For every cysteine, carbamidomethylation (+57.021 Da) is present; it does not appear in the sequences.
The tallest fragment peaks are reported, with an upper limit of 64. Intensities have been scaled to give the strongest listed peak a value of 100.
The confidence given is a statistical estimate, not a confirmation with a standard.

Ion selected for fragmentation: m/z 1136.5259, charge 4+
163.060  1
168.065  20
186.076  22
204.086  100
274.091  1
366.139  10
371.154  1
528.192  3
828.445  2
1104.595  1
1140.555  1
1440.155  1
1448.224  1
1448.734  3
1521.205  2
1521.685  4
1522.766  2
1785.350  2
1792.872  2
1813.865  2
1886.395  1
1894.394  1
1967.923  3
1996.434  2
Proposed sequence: unassigned

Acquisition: The protein sample was treated with trypsin for digestion. Fragmentation by HCD.